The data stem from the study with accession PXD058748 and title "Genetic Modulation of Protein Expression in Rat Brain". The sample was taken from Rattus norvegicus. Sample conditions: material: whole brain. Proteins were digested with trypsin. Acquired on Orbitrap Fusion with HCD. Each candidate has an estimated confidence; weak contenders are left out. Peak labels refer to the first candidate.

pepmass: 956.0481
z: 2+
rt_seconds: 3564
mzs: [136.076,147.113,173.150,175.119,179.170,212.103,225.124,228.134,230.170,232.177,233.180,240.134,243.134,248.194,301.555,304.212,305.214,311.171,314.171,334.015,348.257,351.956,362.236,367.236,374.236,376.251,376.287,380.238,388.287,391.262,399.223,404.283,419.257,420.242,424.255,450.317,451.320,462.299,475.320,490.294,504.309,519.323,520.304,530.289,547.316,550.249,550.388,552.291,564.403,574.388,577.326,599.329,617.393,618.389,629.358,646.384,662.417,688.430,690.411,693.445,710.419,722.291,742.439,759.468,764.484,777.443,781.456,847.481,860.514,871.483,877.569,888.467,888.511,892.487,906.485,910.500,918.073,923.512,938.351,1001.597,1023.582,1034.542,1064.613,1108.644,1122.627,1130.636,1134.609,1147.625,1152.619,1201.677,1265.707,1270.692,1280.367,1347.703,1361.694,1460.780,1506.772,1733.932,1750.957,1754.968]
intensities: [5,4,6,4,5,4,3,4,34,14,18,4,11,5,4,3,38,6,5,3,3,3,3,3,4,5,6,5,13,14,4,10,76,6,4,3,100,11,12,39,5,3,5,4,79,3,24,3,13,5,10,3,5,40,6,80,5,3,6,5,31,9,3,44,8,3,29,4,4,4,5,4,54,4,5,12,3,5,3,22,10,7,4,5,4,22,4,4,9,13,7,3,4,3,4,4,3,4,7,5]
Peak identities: 225.124 internal IE-H2O | 228.134 internal AGV | 243.134 internal IE | 305.214 cleaved tag | 314.171 internal LEA | 391.262 a1 | 399.223 internal GVIE | 419.257 b1 | 451.320 y1 | 462.299 a2 | 490.294 b2 | 519.323 a3 | 530.289 b3-NH3 | 547.316 b3 | 550.388 y2 | 618.389 a4 | 629.358 b4-NH3 | 646.384 b4 | 710.419 y3 | 742.439 b5-NH3 | 759.468 b5 | 781.456 y4 | 860.514 a6 | 871.483 b6-NH3 | 888.511 b6 | 892.487 y5-H2O | 910.500 y5 | 1001.597 b7 | 1023.582 y6 | 1130.636 b8 | 1134.609 y7-H2O | 1152.619 y7 | 1201.677 b9 | 1265.707 y8 | 1361.694 b10 | 1460.780 b11
Plausible peptides:
- [TMTpro]-NAGVIELEAC[Carbamidomethyl]VK[TMTpro]	0.99
Calculated mass: 1910.0792 Da | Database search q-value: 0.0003 | Protein: Trafficking protein particle complex subunit 9 (Trappc9, E9PU02) | Precursor neutral mass: 1910.082 Da | Residues whose order the peaks leave open: none